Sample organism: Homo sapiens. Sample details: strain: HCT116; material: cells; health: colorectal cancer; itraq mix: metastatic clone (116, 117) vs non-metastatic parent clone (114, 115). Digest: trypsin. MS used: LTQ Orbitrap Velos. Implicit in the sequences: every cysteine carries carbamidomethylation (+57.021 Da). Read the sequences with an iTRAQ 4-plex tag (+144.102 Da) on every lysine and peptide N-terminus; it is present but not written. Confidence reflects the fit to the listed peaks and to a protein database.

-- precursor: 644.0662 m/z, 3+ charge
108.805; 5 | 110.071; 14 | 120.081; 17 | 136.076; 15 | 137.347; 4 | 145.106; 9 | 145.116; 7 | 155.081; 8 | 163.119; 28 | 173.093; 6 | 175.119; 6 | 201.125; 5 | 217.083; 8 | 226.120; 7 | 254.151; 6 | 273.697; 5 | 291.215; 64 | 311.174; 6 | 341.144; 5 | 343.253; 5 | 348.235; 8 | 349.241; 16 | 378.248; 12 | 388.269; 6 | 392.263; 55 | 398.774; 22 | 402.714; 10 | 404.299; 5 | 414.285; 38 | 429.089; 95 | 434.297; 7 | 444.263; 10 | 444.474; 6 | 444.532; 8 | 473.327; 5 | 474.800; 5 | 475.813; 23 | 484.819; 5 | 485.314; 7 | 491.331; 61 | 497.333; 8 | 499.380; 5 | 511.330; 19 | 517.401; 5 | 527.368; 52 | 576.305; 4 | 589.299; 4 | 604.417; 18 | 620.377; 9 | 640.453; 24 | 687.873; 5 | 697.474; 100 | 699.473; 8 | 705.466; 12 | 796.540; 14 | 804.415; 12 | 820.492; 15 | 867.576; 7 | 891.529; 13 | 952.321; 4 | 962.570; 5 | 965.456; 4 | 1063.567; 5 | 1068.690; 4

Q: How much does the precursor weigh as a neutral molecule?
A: The calculation (m/z − 1.00728) × 3 returns 1929.177 Da.

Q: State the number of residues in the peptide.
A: The peptide has 17 residues.

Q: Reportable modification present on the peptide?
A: No modification to report.

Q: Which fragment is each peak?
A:
291.22 y1 +K
392.26 y2 +T
491.33 y3 +V
604.42 y4 +L
705.47 y5 +T
820.49 y6 +D
891.53 y7 +A
962.57 y8 +A
414.29 b3 +VVA
527.37 b4 +L
640.45 b5 +I
697.47 b6 +G
796.54 b7 +V
867.58 b8 +A
473.33 y3-H2O
155.08 int. AT-H2O
173.09 int. AT
201.13 int. VT
217.08 int. DT

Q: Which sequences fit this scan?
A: VVALIGVATAADTLVTK
Confidence in the match: 99%

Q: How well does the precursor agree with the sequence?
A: The calculated m/z equals 644.0657; accordingly, the error equals +0.7 ppm.

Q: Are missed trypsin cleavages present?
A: Missed cleavages: none.

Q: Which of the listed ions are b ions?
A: b3, b4, b5, b6, b7 and b8.